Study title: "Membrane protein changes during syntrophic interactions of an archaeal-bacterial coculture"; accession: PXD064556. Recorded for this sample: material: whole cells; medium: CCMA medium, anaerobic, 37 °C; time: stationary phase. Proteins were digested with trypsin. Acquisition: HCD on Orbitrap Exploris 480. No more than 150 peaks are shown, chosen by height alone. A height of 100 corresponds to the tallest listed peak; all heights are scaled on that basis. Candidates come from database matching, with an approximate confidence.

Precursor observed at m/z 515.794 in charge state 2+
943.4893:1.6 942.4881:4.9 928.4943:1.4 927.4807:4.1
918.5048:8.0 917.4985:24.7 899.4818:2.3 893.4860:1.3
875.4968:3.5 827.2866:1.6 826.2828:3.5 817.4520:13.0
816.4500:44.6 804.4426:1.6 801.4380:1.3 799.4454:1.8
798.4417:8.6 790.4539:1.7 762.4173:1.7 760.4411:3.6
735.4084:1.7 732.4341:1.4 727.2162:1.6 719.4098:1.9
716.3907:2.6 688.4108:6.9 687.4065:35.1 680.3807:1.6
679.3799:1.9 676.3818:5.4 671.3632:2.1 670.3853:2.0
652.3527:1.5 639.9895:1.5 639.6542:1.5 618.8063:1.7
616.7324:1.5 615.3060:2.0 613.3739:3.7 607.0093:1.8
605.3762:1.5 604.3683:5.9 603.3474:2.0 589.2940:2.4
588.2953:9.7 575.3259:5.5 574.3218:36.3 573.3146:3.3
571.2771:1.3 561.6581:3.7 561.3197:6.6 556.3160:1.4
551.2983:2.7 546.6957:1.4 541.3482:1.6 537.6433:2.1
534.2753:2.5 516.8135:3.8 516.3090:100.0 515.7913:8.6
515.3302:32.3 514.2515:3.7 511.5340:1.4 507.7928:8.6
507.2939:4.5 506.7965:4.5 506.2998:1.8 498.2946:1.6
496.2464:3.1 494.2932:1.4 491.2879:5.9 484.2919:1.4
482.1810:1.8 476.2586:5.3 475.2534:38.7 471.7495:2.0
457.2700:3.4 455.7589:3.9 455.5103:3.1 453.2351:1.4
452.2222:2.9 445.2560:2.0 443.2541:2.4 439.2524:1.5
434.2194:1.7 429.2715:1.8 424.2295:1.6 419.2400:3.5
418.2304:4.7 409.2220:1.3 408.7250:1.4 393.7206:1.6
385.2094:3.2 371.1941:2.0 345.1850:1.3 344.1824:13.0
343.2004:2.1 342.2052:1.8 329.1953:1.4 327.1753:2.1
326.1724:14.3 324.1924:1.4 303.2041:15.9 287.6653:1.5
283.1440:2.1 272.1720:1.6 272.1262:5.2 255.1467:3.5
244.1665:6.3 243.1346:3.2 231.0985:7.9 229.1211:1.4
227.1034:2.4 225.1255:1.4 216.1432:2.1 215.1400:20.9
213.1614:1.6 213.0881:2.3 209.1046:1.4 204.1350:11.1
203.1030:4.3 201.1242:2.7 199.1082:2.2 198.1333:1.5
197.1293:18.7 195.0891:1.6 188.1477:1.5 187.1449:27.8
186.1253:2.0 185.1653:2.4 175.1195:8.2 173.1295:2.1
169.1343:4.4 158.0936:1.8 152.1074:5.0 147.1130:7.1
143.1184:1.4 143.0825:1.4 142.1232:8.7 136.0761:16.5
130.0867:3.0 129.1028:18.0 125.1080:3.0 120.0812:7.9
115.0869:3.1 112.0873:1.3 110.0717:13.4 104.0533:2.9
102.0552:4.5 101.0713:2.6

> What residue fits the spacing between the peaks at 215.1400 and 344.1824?
Here the gap is 129.0424, a match for glutamate (E) with its residue mass of 129.0426.

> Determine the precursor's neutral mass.
Computed: 1029.573 Da. Method: (m/z − 1.00728) × 2.

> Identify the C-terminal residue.
The residue is lysine (K).

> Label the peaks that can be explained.
102.0552: imm(E) | 129.1028: y1-H2O | 130.0867: y1-NH3 | 147.1130: y1 | 185.1653: internal-LV-CO | 186.1253: y2-H2O | 187.1449: a2 | 188.1477: a2 M+1 | 197.1293: b2-H2O | 198.1333: b2-H2O M+1 | 203.1030: internal-TE-CO | 204.1350: y2 | 213.0881: internal-TE-H2O | 213.1614: internal-LV | 215.1400: b2 | 216.1432: b2 M+1 | 225.1255: internal-EL-H2O | 231.0985: internal-TE | 243.1346: internal-EL | 272.1262: internal-VGD | 287.6653: y6(2+) | 303.2041: y3 | 324.1924: internal-ELV-H2O | 326.1724: b3-H2O | 327.1753: b3-H2O M+1 | 342.2052: internal-ELV | 344.1824: b3 | 345.1850: b3 M+1 | 371.1941: internal-VGDV | 385.2094: internal-LVGD | 408.7250: y8(2+) | 418.2304: y4 | 429.2715: a4 | 439.2524: b4-H2O | 443.2541: internal-TELV | 457.2700: b4 | 475.2534: y5 | 476.2586: y5 M+1 | 515.7913: precursor(2+) | 556.3160: y6-H2O | 574.3218: y6 | 575.3259: y6 M+1 | 670.3853: y7-NH3 | 687.4065: y7 | 688.4108: y7 M+1 | 798.4417: y8-H2O | 799.4454: y8-H2O M+1 | 816.4500: y8 | 817.4520: y8 M+1 | 899.4818: y9-H2O | 917.4985: y9 | 918.5048: y9 M+1

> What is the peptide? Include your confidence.
LTELVGDVGK
Match confidence: firm, 99%

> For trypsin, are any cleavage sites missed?
Zero missed sites.

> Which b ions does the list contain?
b2, b3 and b4.